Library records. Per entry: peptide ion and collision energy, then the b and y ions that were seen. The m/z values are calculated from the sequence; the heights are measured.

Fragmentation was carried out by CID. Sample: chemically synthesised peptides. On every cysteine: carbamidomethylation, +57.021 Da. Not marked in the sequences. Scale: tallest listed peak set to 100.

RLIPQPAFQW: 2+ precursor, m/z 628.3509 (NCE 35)
205.0972|10% [y1] 270.1924|5% [b2]
333.1557|15% [y2] 353.2239|1% [b6²⁺]
383.2765|100% [b3] 462.2767|14% [b8²⁺]
480.3293|12% [b4] 526.3060|30% [b9²⁺]
551.2612|2% [y4] 608.3879|85% [b5]
648.3140|63% [y5] 776.4777|31% [b7]
873.4254|87% [y7] 923.5461|43% [b8]
986.5094|2% [y8] 1051.6047|44% [b9]

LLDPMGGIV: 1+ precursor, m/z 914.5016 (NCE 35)
570.2956|4% [b5] 573.3065|30% [y6]
627.3171|6% [b6] 684.3385|18% [b7]
688.3334|20% [y7] 797.4226|100% [b8]

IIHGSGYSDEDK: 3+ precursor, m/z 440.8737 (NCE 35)
147.1128|5% [y1] 227.1754|6% [b2]
253.6083|5% [y4²⁺] 262.1397|20% [y2]
297.1243|49% [y5²⁺] 364.2343|14% [b3]
378.6559|16% [y6²⁺] 391.1823|19% [y3]
407.1667|3% [y7²⁺] 408.2060|13% [b8²⁺]
421.2558|7% [b4] 465.7194|14% [b9²⁺]
479.1935|1% [y9²⁺] 506.2093|47% [y4]
508.2878|7% [b5] 530.2407|14% [b10²⁺]
547.7229|10% [y10²⁺] 565.3093|15% [b6]
587.7542|13% [b11²⁺] 593.2413|100% [y5]
604.2650|15% [y11²⁺] 728.3726|27% [b7]
756.3046|2% [y6] 813.3261|2% [y7]
815.4046|2% [b8]

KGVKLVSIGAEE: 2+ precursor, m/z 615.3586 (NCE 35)
277.1030|10% [y2] 285.1921|5% [b3]
313.2234|1% [b6²⁺] 348.1401|3% [y3]
356.7394|1% [b7²⁺] 405.1616|13% [y4]
413.2871|17% [b4] 441.7922|4% [b9²⁺]
477.3108|7% [b10²⁺] 518.2457|16% [y5]
522.8004|3% [y10²⁺] 526.3712|16% [b5]
541.8320|100% [b11²⁺] 551.3112|5% [y11²⁺]
605.2777|12% [y6] 625.4396|37% [b6]
704.3461|9% [y7] 712.4716|20% [b7]
817.4302|6% [y8] 825.5557|71% [b8]
882.5771|27% [b9] 945.5251|7% [y9]
953.6143|63% [b10] 1044.5935|2% [y10]
1082.6569|14% [b11] 1101.6150|28% [y11]

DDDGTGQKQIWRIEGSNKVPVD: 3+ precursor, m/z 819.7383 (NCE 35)
330.1660|22% [y3] 429.2344|2% [y4]
671.3723|2% [y6] 689.2373|2% [b7]
700.8313|7% [b12²⁺] 756.9121|3% [y13²⁺]
758.4043|2% [y7] 884.9888|4% [y15²⁺]
893.9214|1% [b16²⁺] 950.9428|5% [b17²⁺]
977.5289|3% [y17²⁺] 1014.9903|30% [b18²⁺]
1056.5635|31% [y19²⁺] 1057.5524|1% [y10]
1058.4749|3% [b10] 1064.5245|100% [b19²⁺]

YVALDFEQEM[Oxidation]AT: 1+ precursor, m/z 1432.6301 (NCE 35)
562.2871|2% [b5] 595.2392|5% [y5]
709.3555|3% [b6] 724.2818|2% [y6]
838.3981|9% [b7] 871.3502|7% [y7]
966.4567|18% [b8] 986.3771|3% [y8]
1095.4993|32% [b9] 1099.4612|7% [y9]
1170.4983|16% [y10] 1242.5347|45% [b10]
1313.5718|100% [b11]

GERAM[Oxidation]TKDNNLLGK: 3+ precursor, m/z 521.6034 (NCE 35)
204.1343|42% [y2] 317.2183|25% [y3]
343.1725|17% [b3] 387.2112|25% [y7²⁺]
414.2096|8% [b4] 430.3024|8% [y4]
451.2587|17% [y8²⁺] 453.2109|42% [b8²⁺]
501.7826|25% [y9²⁺] 510.2324|58% [b9²⁺]
544.3453|8% [y5] 561.2449|33% [b5]
567.2538|33% [b10²⁺] 610.8188|8% [y11²⁺]
623.7959|33% [b11²⁺] 658.3882|50% [y6]
662.2927|42% [b6] 680.3379|42% [b12²⁺]
708.8486|33% [b13²⁺] 773.4152|100% [y7]
790.3876|8% [b7]

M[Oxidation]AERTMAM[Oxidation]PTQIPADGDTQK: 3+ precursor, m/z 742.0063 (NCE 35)
348.1224|2% [b3] 404.1780|1% [b7²⁺]
416.1958|11% [y8²⁺] 472.7378|3% [y9²⁺]
477.6957|5% [b8²⁺] 504.2235|2% [b4]
536.7671|1% [y10²⁺] 548.2675|3% [y5]
576.7460|4% [b10²⁺] 635.8173|21% [y12²⁺]
640.7752|20% [b11²⁺] 663.2944|3% [y6]
697.3173|100% [b12²⁺] 709.3350|8% [y13²⁺]
734.3315|3% [y7] 807.3488|4% [b7]
831.3843|75% [y8] 944.4683|8% [y9]
954.3842|20% [b8] 975.4237|2% [b18²⁺]
1039.4530|2% [b19²⁺] 1072.5270|4% [y10]
1152.4846|1% [b10] 1270.6273|3% [y12]
1393.6272|5% [b12]